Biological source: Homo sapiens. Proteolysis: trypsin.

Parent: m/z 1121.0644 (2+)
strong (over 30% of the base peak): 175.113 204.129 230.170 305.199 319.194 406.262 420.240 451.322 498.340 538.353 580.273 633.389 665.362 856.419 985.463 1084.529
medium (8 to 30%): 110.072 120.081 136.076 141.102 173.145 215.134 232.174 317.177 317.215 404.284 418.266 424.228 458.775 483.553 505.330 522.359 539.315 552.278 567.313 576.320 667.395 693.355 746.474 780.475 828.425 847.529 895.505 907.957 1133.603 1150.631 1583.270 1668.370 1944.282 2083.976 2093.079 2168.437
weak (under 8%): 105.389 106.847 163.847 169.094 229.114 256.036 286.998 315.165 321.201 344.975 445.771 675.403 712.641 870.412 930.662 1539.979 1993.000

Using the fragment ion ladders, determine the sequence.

Precursor at m/z 1121.0644 and 2+, hence neutral mass 2240.114 Da.

y series, read from the C-terminus, beginning at water plus a proton (19.018):
y1 451.322: +432.304 = K(+304.21)
y2 538.353: +87.031 = S
y3 667.395: +129.042 = E
y4 780.475: +113.080 = L/I
y5 895.505: +115.030 = D
Intact peptide (MH+) less the final y ion: 1345.62 = a gap, not read here

b ladder, starting at 1.007 for a proton, read from the N-terminus:
b1 420.240: +419.233 = D with the terminal +304.21
b2 580.273: +160.033 = C(+57.02)
b3 693.355: +113.082 = L/I
b4 856.419: +163.064 = Y
b5 985.463: +129.044 = E
b6 1084.529: +99.066 = V

Between the cleavages of b 1084.529 and y 895.505, by the precursor mass: 262.09 = maybe D + F, or M + M; order not shown

From these steps alone: [+304.2071]-DC[+57.0215]LYEV<262.09>DLESK[+304.2071]. Mass does not tell L from I, so L stands for either.

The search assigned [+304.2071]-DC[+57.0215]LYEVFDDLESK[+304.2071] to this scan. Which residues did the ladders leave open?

FD accounts for the 262.09 gap (calc. 262.095).
Total: 2240.117 Da calculated, 2240.114 Da from the precursor.

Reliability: confident, 99%
Assigned peaks:
mz,ion
120.081,imm F
136.076,imm Y
420.240,b1
451.322,y1
538.353,y2
552.278,a2
580.273,b2
665.362,a3
667.395,y3
693.355,b3
780.475,y4
828.425,a4
856.419,b4
895.505,y5
985.463,b5
1084.529,b6